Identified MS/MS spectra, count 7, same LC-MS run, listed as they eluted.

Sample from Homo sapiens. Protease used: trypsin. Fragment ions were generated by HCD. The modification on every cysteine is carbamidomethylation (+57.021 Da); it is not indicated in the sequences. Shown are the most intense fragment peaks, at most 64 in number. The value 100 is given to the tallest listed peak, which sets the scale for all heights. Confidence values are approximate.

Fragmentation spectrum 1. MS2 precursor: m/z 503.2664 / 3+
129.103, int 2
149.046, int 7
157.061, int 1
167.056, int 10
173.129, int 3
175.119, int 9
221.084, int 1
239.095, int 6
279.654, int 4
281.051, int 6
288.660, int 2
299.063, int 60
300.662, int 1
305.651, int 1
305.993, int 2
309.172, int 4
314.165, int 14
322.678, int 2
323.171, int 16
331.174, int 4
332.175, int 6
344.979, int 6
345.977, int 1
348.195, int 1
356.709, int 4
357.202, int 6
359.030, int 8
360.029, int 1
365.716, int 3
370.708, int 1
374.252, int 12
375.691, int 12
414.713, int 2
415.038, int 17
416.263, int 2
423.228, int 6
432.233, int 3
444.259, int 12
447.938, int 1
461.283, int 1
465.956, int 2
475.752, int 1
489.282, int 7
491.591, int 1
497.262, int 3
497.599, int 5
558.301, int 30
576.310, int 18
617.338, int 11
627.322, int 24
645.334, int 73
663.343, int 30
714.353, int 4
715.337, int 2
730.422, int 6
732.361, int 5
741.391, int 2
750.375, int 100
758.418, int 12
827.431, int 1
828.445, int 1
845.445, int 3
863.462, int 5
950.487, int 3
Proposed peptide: RSSLNSISSSDAKR (firm)
Annotation: 175.119 -> y1; 279.654 -> b5^2; 288.660 -> y5^2; 314.165 -> b6-H2O^2; 323.171 -> b6^2; 331.174 -> b3; 332.175 -> y6^2; 370.708 -> b7-H2O^2; 374.252 -> y3; 375.691 -> y7^2; 414.713 -> b8-NH3^2; 416.263 -> a4; 423.228 -> b8^2; 432.233 -> y8^2; 444.259 -> b4; 475.752 -> y9^2; 489.282 -> y4; 497.262 -> p-H2O^3; 497.599 -> p-H2O^3 iso1; 558.301 -> b5; 576.310 -> y5; 617.338 -> a6; 627.322 -> b6-H2O; 645.334 -> b6; 663.343 -> y6; 730.422 -> a7; 732.361 -> y7-H2O; 741.391 -> b7-NH3; 750.375 -> y7; 758.418 -> b7; 827.431 -> b8-H2O; 845.445 -> b8; 863.462 -> y8; 950.487 -> y9

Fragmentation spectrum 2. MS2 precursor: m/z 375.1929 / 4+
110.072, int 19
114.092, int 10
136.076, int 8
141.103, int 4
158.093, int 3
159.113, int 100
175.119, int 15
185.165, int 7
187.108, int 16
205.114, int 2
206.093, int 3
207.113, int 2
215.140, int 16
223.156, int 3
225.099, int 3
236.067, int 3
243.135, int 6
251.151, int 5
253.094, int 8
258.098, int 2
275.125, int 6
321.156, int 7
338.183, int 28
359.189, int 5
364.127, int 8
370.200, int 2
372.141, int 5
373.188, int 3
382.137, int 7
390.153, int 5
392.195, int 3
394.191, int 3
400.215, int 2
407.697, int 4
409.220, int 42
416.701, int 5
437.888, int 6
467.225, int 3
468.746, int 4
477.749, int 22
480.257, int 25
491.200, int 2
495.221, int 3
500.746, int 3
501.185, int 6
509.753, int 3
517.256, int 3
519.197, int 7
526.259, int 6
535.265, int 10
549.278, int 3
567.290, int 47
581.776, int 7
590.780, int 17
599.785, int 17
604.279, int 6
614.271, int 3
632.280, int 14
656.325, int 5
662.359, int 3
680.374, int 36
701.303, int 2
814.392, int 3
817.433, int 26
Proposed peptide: SVLEN(+0.98)HHLSAAYR (firm)
Annotation: 110.072 -> Imm-H; 136.076 -> Imm-Y; 158.093 -> y1-NH3; 159.113 -> a2; 175.119 -> y1; 187.108 -> b2; 205.114 -> y3^2; 215.140 -> internal LE-CO; 223.156 -> internal HL-CO; 225.099 -> internal N(+0.98)H-CO; 243.135 -> internal LE; 251.151 -> internal HL; 253.094 -> internal N(+0.98)H; 275.125 -> internal HH; 321.156 -> y2-NH3; 338.183 -> y2; 364.127 -> internal EN(+0.98)H-H2O; 382.137 -> internal EN(+0.98)H; 390.153 -> internal N(+0.98)HH; 392.195 -> y3-NH3; 400.215 -> y7-H2O^2; 409.220 -> y3; 437.888 -> y11^3; 468.746 -> y8-H2O^2; 477.749 -> y8^2; 480.257 -> y4; 495.221 -> internal LEN(+0.98)H; 500.746 -> b9-H2O^2; 509.753 -> b9^2; 519.197 -> internal EN(+0.98)HH; 535.265 -> y9^2; 549.278 -> y5-H2O; 567.290 -> y5; 590.780 -> y10-H2O^2; 599.785 -> y10^2; 656.325 -> y11^2; 662.359 -> y6-H2O; 680.374 -> y6; 817.433 -> y7

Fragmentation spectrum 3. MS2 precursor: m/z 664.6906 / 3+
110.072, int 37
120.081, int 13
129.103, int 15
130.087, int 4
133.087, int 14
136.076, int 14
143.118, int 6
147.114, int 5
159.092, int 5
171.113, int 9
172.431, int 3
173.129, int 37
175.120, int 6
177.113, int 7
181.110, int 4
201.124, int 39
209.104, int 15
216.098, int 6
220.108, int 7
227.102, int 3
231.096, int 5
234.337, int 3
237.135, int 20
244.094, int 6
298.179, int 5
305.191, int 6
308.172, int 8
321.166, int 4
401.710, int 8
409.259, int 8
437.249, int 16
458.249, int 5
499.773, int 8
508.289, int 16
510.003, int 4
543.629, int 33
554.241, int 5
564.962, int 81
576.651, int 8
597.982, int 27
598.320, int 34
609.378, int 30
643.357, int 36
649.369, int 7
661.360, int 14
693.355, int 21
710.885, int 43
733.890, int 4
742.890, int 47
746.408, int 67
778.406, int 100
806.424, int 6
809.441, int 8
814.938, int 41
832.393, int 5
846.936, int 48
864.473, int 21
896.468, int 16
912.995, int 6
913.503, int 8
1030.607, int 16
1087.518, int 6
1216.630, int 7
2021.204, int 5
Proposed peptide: SIVHAVQAGIFVERM(+15.99)YR (good)
Annotation: 110.072 -> Imm-H; 120.081 -> Imm-F; 136.076 -> Imm-Y; 173.129 -> a2; 175.120 -> y1; 201.124 -> b2; 308.172 -> internal VHA; 321.166 -> y4^2; 409.259 -> a4; 437.249 -> b4; 508.289 -> b5; 564.962 -> y14^3; 597.982 -> y15^3; 598.320 -> y15^3 iso1; 643.357 -> p-CH4SO^3; 661.360 -> y11-CH4SO^2; 693.355 -> y11^2; 710.885 -> y12-CH4SO^2; 733.890 -> y12-H2O^2; 742.890 -> y12^2; 746.408 -> y13-CH4SO^2; 778.406 -> y13^2; 814.938 -> y14-CH4SO^2; 846.936 -> y14^2; 864.473 -> y15-CH4SO^2; 896.468 -> y15^2

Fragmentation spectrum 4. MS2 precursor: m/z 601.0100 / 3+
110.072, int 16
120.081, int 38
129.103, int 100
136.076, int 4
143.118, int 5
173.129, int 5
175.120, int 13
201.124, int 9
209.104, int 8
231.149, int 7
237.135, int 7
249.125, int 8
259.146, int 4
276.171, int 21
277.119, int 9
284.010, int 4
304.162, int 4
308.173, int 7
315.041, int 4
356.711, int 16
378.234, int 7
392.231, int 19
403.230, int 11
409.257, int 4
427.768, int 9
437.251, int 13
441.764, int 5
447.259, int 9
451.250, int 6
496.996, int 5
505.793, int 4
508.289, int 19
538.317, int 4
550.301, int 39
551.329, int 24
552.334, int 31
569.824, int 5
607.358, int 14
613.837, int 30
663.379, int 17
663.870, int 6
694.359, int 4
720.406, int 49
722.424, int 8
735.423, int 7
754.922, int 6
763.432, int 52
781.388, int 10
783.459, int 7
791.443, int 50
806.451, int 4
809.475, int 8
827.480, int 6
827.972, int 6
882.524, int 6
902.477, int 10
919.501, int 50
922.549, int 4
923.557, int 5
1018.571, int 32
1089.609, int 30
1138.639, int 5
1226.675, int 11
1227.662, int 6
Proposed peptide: FKSIVHAVQAGIFVER (firm)
Annotation: 110.072 -> Imm-H; 120.081 -> Imm-F; 173.129 -> internal SI-CO; 175.120 -> y1; 201.124 -> internal SI; 209.104 -> internal HA; 237.135 -> internal VH; 259.146 -> b2-NH3; 276.171 -> b2; 304.162 -> y2; 308.173 -> internal VHA; 356.711 -> b6^2; 392.231 -> b7^2; 403.230 -> y3; 437.251 -> internal SIVH; 441.764 -> b8^2; 451.250 -> y8-H2O^2; 505.793 -> b9^2; 550.301 -> y4; 569.824 -> b11^2; 613.837 -> y11^2; 663.379 -> y5; 720.406 -> y6; 754.922 -> y14-NH3^2; 763.432 -> y14^2; 783.459 -> b7; 791.443 -> y7; 827.480 -> y15^2; 882.524 -> b8; 902.477 -> y8-NH3; 919.501 -> y8; 1018.571 -> y9; 1089.609 -> y10; 1138.639 -> b11; 1226.675 -> y11

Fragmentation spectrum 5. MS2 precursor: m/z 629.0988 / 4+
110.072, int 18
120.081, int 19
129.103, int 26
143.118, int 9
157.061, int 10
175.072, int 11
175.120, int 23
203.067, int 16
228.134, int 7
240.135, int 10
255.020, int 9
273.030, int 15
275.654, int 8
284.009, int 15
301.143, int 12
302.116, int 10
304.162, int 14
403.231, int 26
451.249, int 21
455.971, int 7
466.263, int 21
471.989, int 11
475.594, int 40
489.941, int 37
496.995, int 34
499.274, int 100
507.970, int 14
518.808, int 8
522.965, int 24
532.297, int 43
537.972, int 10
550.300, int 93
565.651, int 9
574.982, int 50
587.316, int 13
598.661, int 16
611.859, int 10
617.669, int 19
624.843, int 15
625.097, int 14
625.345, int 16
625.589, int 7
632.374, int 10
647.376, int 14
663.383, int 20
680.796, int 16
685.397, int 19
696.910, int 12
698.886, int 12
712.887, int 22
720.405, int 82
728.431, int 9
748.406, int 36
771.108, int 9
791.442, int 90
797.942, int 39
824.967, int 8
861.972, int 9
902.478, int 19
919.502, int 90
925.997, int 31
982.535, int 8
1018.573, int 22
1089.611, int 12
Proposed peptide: SDEKPRFKSIVHAVQAGIFVER (firm)
Annotation: 110.072 -> Imm-H; 120.081 -> Imm-F; 175.072 -> a2; 175.120 -> y1; 203.067 -> b2; 228.134 -> internal VQ; 275.654 -> y4^2; 304.162 -> y2; 403.231 -> y3; 451.249 -> y8-H2O^2; 475.594 -> b12^3; 499.274 -> b13^3; 532.297 -> b14^3; 550.300 -> y4; 574.982 -> b15^3; 598.661 -> b16^3; 617.669 -> b17^3; 624.843 -> p-NH3^4; 625.097 -> p-NH3^4 iso1; 625.345 -> p-NH3^4 iso2; 663.383 -> y5; 685.397 -> y18^3; 712.887 -> b12^2; 720.405 -> y6; 748.406 -> b13^2; 771.108 -> y20^3; 791.442 -> y7; 797.942 -> b14^2; 861.972 -> b15^2; 902.478 -> y8-NH3; 919.502 -> y8; 925.997 -> b17^2; 982.535 -> b18^2; 1018.573 -> y9; 1089.611 -> y10

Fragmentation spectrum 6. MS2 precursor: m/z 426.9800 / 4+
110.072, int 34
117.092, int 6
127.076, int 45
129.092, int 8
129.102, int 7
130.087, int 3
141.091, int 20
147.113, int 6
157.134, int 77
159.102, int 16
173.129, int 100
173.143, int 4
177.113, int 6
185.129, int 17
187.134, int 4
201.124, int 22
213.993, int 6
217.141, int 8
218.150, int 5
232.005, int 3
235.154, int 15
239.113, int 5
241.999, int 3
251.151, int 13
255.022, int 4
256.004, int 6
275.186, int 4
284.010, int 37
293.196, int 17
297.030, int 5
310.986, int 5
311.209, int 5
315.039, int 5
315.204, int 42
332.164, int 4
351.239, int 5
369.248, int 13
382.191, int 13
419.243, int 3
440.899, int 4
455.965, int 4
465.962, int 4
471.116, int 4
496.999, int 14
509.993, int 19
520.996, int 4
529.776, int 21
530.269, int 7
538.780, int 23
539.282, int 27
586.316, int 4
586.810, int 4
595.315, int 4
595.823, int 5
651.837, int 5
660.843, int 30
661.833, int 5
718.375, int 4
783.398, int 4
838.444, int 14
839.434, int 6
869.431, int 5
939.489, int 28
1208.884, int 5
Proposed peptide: ALSLMLHTADISHPAK (good)
Annotation: 110.072 -> Imm-H; 129.102 -> y1-H2O; 130.087 -> y1-NH3; 147.113 -> y1; 157.134 -> a2; 185.129 -> b2; 201.124 -> y2-NH3; 218.150 -> y2; 239.113 -> internal HT; 251.151 -> internal LH; 315.204 -> y3; 332.164 -> internal SLM; 382.191 -> internal MLH; 440.899 -> y12^3; 529.776 -> y10-H2O^2; 530.269 -> y10-NH3^2; 538.780 -> y10^2; 539.282 -> y10^2 iso1; 586.316 -> y11-H2O^2; 586.810 -> y11-NH3^2; 595.315 -> y11^2; 595.823 -> y11^2 iso1; 651.837 -> y12-H2O^2; 660.843 -> y12^2; 838.444 -> y8; 939.489 -> y9

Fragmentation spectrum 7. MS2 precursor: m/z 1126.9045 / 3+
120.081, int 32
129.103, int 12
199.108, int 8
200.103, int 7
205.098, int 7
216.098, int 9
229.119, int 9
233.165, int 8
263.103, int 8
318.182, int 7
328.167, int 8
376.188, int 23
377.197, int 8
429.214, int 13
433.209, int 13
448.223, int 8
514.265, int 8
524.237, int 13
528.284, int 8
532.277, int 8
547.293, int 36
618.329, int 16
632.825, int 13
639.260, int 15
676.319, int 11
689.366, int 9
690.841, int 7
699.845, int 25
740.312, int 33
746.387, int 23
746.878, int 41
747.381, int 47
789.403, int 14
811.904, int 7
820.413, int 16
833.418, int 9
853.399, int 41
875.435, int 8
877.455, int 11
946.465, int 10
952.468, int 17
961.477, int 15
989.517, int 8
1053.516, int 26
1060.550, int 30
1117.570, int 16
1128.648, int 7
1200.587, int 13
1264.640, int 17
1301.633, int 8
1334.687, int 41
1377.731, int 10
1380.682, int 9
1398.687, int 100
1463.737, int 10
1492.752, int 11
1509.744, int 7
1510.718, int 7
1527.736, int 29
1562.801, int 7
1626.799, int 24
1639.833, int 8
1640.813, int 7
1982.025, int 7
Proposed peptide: KSTMVAQSQVGFIDFIVEPTFTVLTDM(+15.99)TEK (firm)
Annotation: 120.081 -> Imm-F; 129.103 -> y1-H2O; 199.108 -> b2-NH3; 200.103 -> internal AQ; 205.098 -> internal GF; 216.098 -> internal QS; 229.119 -> internal ID; 263.103 -> internal DF; 318.182 -> internal GFI; 376.188 -> internal FID; 433.209 -> internal GFID; 448.223 -> b4; 524.237 -> y4; 547.293 -> b5; 618.329 -> b6; 632.825 -> b12^2; 639.260 -> y5; 676.319 -> y6-CH4SO; 689.366 -> b13^2; 690.841 -> y12-H2O^2; 699.845 -> y12^2; 740.312 -> y6; 746.387 -> b7; 746.878 -> b14^2; 747.381 -> b14^2 iso1; 789.403 -> y7-CH4SO; 811.904 -> b15-NH3^2; 820.413 -> b15^2; 833.418 -> b8; 853.399 -> y7; 952.468 -> y8; 961.477 -> b9; 989.517 -> y9-CH4SO; 1053.516 -> y9; 1060.550 -> b10; 1117.570 -> b11; 1200.587 -> y10; 1264.640 -> b12; 1301.633 -> y11; 1334.687 -> y12-CH4SO; 1377.731 -> b13; 1380.682 -> y12-H2O; 1398.687 -> y12; 1463.737 -> y13-CH4SO; 1492.752 -> b14; 1527.736 -> y13; 1562.801 -> y14-CH4SO; 1626.799 -> y14; 1639.833 -> b15